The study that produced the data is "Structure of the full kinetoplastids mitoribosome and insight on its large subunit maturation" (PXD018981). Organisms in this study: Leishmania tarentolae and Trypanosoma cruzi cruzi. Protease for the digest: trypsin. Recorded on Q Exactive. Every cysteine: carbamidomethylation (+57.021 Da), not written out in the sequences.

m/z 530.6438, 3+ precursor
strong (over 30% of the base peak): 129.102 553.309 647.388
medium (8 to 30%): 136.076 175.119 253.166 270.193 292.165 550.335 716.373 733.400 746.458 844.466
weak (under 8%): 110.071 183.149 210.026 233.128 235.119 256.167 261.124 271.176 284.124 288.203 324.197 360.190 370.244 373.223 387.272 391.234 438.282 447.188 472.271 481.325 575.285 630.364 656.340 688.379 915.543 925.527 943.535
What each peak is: 136.076 -> immonium Y, 175.119 -> y1, 233.128 -> internal-PY-CO, 253.166 -> b2-NH3, 261.124 -> internal-PY, 270.193 -> b2, 271.176 -> y2-NH3, 284.124 -> internal-PAD, 288.203 -> y2, 292.165 -> internal-YK, 324.197 -> y5++, 360.190 -> internal-VPY, 370.244 -> y3-NH3, 387.272 -> y3, 391.234 -> internal-YKV, 438.282 -> b4, 447.188 -> internal-PADY, 472.271 -> b8++, 550.335 -> y4, 553.309 -> b5, 575.285 -> internal-PADYK, 630.364 -> y5-NH3, 647.388 -> y5, 688.379 -> a6, 716.373 -> b6, 746.458 -> y6, 844.466 -> b7, 915.543 -> a8, 925.527 -> b8-H2O, 943.535 -> b8
Possible sequences:
  LRPADYKVPYVLR [0.99]
Theoretical neutral mass: 1588.9089 Da | Precursor mass error: +0.4 ppm | Intensity explained: 76% | Bonds covered: 10 of 12 | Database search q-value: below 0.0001 | From protein: Uncharacterized protein (LtaPh_3663500, A0A640KWH9) | Protein's organism: Leishmania tarentolae | Residues the ladder does not order: L1-R2, P3-A4